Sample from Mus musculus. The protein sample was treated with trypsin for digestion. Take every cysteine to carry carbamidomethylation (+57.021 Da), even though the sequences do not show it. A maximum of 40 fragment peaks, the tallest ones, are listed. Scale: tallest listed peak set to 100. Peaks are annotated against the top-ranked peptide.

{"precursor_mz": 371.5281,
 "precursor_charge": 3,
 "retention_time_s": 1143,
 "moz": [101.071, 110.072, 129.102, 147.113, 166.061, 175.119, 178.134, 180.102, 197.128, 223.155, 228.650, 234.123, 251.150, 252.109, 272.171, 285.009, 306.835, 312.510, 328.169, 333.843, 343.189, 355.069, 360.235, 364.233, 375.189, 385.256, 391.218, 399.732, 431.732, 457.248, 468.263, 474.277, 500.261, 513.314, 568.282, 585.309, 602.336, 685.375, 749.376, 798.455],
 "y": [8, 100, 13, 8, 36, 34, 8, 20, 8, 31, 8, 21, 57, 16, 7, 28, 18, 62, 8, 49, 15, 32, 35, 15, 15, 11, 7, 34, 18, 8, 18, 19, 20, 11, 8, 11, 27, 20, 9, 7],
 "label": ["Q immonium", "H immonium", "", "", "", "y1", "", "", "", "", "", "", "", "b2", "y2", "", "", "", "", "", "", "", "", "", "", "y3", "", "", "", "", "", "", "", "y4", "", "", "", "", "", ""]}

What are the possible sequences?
{"HNPNHQLPR": "99%"}
Probable second peptide in the scan: IHLM(ox)QNGKR, charge 3, m/z 371.54; its peaks: b2 251.150, y3 360.235, b3 364.233, y4 474.277, y5 602.336, y6 749.376